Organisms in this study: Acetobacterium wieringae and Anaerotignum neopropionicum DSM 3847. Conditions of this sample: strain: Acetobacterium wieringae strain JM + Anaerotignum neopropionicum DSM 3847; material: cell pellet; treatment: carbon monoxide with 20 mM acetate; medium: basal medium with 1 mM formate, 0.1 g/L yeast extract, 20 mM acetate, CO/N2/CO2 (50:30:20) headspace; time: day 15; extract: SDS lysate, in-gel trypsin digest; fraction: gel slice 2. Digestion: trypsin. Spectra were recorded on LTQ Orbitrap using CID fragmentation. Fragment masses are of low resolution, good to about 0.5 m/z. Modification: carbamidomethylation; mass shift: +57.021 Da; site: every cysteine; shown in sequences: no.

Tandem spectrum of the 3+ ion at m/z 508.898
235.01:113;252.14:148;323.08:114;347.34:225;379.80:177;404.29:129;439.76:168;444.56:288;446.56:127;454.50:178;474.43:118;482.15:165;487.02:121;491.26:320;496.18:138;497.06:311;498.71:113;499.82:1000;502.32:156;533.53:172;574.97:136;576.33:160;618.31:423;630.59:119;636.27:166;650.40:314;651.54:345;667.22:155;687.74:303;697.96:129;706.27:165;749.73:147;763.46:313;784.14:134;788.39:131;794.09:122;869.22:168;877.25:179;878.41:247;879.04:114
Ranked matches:
1. LSQM[+15.9949]AAIM[+15.9949]NENDR	high
Modifications: oxidation on M4 and oxidation on M8
Chemical formula: C59H101N19O24S2
Source protein: Aldehyde ferredoxin oxidoreductase family protein (FXB42_01365, A0A5D0WVH4)
Position in protein: 168-180
Taxon: Acetobacterium wieringae
Measured neutral mass: 1523.672 Da
Order taken from the database: S2-A6, I7-M8, N11-R13
Peak assignments:
| m/z | ion |
|---|---|
| 618.31 | b6 or b11 2+ |
| 497.06 | b9 2+ |
| 878.41 | b8 |
| 454.50 | y7 2+ |
| 439.76 | b8 2+ |
| 706.27 | y12 2+ |
| 404.29 | y3 |